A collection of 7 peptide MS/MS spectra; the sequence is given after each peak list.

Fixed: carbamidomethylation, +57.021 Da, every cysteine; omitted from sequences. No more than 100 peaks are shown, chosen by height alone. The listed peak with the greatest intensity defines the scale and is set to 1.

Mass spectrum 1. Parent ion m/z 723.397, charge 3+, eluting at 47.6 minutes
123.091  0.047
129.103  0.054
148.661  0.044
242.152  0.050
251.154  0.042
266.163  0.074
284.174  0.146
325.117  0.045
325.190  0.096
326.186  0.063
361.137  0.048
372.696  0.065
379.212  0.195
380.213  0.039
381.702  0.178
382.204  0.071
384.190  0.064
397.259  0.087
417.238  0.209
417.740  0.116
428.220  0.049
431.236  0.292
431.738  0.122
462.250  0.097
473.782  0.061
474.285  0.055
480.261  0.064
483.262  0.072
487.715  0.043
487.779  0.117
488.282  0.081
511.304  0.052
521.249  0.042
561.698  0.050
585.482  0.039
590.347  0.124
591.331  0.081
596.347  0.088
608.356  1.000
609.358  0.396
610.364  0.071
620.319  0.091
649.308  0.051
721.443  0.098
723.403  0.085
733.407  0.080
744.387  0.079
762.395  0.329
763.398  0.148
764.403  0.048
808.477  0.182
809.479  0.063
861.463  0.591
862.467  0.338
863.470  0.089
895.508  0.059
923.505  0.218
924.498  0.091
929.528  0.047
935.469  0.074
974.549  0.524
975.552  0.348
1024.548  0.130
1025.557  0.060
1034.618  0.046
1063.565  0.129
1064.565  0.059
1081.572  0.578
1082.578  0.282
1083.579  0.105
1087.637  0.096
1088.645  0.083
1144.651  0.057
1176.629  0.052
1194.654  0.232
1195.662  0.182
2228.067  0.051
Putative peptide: IQHPGTQVLIGTDSIPNLHK - secure
Mods: none
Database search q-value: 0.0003
Explained peaks:
mz,ion
129.103,y1-H2O
242.152,b2
251.154,LH internal
266.163,y2-H2O
284.174,y2
325.190,IPN internal
361.137,GTDS internal
372.696,b7-H2O++
379.212,b3
380.213,b3 isotope
381.702,b7++
382.204,b7++ isotope
384.190,PGTQ internal
397.259,y3
431.236,b8++
431.738,b8++ isotope
462.250,y8++
483.262,PGTQV internal
487.779,b9++
488.282,b9++ isotope
511.304,y4
591.331,y5-NH3
596.347,PGTQVL internal
608.356,y5
609.358,y5 isotope
610.364,y5 2nd isotope
721.443,y6
723.403,p+++
744.387,b7-H2O
762.395,b7
763.398,b7 isotope
764.403,b7 2nd isotope
808.477,y7
809.479,y7 isotope
861.463,b8
862.467,b8 isotope
863.470,b8 2nd isotope
895.508,y17++
923.505,y8
974.549,b9
975.552,b9 isotope
1024.548,y9
1025.557,y9 isotope
1063.565,y10-H2O
1064.565,y10-H2O isotope
1081.572,y10
1082.578,y10 isotope
1083.579,y10 2nd isotope
1087.637,b10
1088.645,b10 isotope
1144.651,b11
1194.654,y11
1195.662,y11 isotope

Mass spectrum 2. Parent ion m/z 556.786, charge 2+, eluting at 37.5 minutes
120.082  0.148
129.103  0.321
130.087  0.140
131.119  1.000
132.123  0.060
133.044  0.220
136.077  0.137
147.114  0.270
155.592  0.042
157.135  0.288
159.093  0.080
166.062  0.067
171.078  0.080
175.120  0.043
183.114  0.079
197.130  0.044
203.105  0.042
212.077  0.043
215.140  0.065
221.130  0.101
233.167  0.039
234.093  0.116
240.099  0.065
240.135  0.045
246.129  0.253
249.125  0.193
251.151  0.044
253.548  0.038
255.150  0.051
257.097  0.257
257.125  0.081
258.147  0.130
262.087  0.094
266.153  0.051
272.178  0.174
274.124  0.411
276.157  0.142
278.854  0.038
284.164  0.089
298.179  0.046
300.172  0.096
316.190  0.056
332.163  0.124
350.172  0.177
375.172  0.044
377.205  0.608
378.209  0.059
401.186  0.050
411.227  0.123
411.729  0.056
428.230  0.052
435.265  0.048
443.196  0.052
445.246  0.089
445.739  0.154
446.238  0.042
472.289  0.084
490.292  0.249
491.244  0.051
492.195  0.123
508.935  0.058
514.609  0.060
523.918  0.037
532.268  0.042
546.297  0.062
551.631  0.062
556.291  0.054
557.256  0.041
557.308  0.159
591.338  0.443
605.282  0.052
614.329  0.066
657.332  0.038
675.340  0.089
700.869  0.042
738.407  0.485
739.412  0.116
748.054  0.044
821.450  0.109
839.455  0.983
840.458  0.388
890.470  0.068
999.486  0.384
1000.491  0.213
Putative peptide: LCTFTITQ[Deamidated]K - secure
Mods: deamidation on Q8
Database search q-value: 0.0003
Explained peaks:
mz,ion
120.082,F immonium
129.103,y1-H2O
130.087,y1-NH3
133.044,C(cam) immonium
147.114,y1
197.130,TI-H2O internal
215.140,TI internal
221.130,TF-CO internal
234.093,CT-CO internal
246.129,a2
249.125,TF internal
258.147,y2-H2O
262.087,CT internal
274.124,b2
276.157,y2
298.179,TIT-H2O internal
316.190,TIT internal
332.163,TFT-H2O internal
350.172,TFT internal
375.172,b3
377.205,y3
378.209,y3 isotope
411.227,y7-H2O++
411.729,y7-H2O++ isotope
490.292,y4
491.244,y8-H2O++
591.338,y5
605.282,b5-H2O
738.407,y6
739.412,y6 isotope
821.450,y7-H2O
839.455,y7
840.458,y7 isotope
999.486,y8
1000.491,y8 isotope

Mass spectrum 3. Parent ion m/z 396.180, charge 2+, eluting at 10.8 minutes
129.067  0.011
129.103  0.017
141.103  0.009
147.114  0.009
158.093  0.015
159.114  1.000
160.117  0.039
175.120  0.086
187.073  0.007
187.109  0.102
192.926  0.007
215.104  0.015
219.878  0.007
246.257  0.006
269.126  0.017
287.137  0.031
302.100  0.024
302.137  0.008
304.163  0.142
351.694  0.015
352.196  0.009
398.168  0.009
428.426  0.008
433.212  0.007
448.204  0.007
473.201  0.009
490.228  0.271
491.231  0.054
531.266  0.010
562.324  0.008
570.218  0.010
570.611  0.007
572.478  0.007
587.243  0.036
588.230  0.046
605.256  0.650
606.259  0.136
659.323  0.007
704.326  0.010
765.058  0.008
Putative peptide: SVDDAQ[Deamidated]R - secure
Mods: deamidation on Q6
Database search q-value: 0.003
Explained peaks:
mz,ion
158.093,y1-NH3
159.114,a2
160.117,a2 isotope
175.120,y1
187.073,DA internal
187.109,b2
215.104,VD internal
287.137,y2-NH3
302.100,DDA internal
302.137,b3
304.163,y2
473.201,y4-NH3
490.228,y4
491.231,y4 isotope
587.243,y5-H2O
588.230,y5-NH3
605.256,y5
606.259,y5 isotope
704.326,y6

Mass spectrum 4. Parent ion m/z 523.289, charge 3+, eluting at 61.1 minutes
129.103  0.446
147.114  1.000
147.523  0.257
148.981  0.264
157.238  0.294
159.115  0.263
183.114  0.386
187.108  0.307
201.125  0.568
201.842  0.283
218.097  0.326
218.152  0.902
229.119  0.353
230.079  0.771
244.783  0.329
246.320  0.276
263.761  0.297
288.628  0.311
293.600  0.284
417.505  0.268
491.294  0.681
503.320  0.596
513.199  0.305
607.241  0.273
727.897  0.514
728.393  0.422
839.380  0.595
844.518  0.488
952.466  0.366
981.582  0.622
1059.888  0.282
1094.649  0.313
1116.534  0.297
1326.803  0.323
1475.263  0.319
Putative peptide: LN[Deamidated]NMLHDLIVSVAK - secure
Mods: deamidation on N2
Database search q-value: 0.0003
Explained peaks:
mz,ion
129.103,y1-H2O
147.114,y1
159.115,y3++
187.108,VS internal
201.125,a2
218.152,y2
229.119,b2
230.079,N[Deamidated]N internal
491.294,y9++
503.320,y5
727.897,y13++
728.393,y13++ isotope
839.380,b7
844.518,y8
952.466,b8
981.582,y9
1094.649,y10

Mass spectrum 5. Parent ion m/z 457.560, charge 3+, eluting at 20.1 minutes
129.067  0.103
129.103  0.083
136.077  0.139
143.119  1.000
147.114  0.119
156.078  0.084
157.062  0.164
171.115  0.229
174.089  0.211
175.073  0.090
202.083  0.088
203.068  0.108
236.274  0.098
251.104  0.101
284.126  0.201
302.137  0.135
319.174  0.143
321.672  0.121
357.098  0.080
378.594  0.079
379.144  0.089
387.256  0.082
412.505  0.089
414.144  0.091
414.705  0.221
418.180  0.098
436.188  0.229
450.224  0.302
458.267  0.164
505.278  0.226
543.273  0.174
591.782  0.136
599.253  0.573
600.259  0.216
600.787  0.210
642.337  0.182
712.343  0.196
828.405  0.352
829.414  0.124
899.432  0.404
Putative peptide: AVDSVAGEHSVSGR - probable
Mods: none
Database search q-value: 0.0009
Explained peaks:
mz,ion
129.067,AG internal
143.119,a2
171.115,b2
175.073,DS-CO internal
203.068,DS internal
284.126,VDS-H2O internal
302.137,VDS internal
319.174,y3
321.672,y6++
414.705,y8++
450.224,y9++
505.278,y5
591.782,y12-H2O++
600.787,y12++
642.337,y6
828.405,y8
829.414,y8 isotope
899.432,y9

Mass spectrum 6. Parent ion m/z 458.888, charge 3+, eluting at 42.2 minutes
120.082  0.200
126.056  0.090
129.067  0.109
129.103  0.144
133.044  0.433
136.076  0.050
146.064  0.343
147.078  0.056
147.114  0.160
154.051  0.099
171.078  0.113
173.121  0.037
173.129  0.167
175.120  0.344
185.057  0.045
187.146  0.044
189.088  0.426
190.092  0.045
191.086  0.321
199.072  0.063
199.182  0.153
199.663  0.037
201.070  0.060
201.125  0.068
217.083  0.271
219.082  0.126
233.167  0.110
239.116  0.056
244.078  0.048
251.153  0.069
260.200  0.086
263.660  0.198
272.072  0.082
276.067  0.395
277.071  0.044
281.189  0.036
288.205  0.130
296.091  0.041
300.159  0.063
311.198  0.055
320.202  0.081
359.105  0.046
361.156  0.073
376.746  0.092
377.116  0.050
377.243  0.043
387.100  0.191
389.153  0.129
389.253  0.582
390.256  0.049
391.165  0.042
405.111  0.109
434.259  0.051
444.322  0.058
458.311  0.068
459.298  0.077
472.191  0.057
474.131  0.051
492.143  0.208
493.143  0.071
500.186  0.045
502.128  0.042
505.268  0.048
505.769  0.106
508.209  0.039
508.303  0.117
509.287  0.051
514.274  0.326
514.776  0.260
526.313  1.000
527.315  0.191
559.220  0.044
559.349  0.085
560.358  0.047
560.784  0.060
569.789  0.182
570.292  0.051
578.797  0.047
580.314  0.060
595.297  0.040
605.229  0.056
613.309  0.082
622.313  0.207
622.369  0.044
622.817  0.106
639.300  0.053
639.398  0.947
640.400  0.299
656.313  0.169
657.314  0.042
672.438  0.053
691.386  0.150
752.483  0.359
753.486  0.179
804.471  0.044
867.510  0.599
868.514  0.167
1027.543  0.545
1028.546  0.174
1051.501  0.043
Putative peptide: MSECDILHTLR - secure
Mods: only the fixed ones
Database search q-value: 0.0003
Explained peaks:
mz,ion
133.044,C(cam) immonium
175.120,y1
189.088,SE-CO internal
190.092,SE-CO internal isotope
191.086,a2
199.072,SE-H2O internal
201.070,b2-H2O
217.083,SE internal
219.082,b2
239.116,HT internal
251.153,LH internal
263.660,y4++
276.067,CD internal
277.071,CD internal isotope
288.205,y2
311.198,y5-H2O++
320.202,y5++
359.105,SEC-H2O internal
376.746,y6++
377.116,SEC internal
387.100,ECD-H2O internal
389.153,CDI internal
389.253,y3
390.256,y3 isotope
405.111,ECD internal
434.259,y7++
492.143,SECD internal
493.143,SECD internal isotope
505.268,y8-H2O++
508.303,y4-H2O
509.287,y4-NH3
514.274,y8++
514.776,y8++ isotope
526.313,y4
527.315,y4 isotope
569.789,y9-H2O++
570.292,y9-H2O++ isotope
578.797,y9++
613.309,y10-H2O++
622.313,y10++
622.369,y5-NH3
622.817,y10++ isotope
639.398,y5
640.400,y5 isotope
752.483,y6
753.486,y6 isotope
867.510,y7
868.514,y7 isotope
1027.543,y8
1028.546,y8 isotope

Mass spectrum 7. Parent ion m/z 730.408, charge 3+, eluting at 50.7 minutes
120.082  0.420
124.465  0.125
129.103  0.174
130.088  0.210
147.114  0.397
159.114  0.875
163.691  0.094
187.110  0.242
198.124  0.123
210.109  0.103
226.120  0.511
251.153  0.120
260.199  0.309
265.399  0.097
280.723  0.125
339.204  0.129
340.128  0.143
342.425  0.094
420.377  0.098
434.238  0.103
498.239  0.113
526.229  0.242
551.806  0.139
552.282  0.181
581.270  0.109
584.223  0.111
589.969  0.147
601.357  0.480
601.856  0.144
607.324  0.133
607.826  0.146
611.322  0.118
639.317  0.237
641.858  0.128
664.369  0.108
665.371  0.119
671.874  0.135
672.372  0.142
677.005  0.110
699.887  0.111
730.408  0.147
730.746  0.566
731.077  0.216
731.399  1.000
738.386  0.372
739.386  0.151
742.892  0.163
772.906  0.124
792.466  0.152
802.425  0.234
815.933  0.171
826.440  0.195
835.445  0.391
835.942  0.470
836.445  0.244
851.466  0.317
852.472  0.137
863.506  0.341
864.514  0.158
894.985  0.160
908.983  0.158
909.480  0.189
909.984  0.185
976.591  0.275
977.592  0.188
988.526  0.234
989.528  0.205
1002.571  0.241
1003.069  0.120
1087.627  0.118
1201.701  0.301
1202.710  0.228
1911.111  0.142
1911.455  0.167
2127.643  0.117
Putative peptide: SVSDHLVLHPQLATGNFIIK - secure
Mods: none
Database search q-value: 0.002
Explained peaks:
mz,ion
120.082,F immonium
129.103,y1-H2O
130.088,y1-NH3
147.114,y1
159.114,a2
187.110,b2
198.124,PQ-CO internal
226.120,PQ internal
251.153,HL internal
260.199,y2
339.204,PQL internal
340.128,SDH internal
498.239,a5
526.229,b5
601.357,y11++
601.856,y11++ isotope
607.324,b11++
607.826,b11++ isotope
611.322,a6
639.317,b6
738.386,b7
739.386,b7 isotope
792.466,y7
826.440,b16-H2O++
835.445,b16++
835.942,b16++ isotope
836.445,b16++ 2nd isotope
851.466,b8
852.472,b8 isotope
863.506,y8
864.514,y8 isotope
908.983,b17++
909.480,b17++ isotope
909.984,b17++ 2nd isotope
976.591,y9
977.592,y9 isotope
988.526,b9
989.528,b9 isotope
1087.627,y10-NH3
1201.701,y11
1202.710,y11 isotope

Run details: Digested with trypsin. Spectra were recorded on Orbitrap Exploris 480 using HCD fragmentation.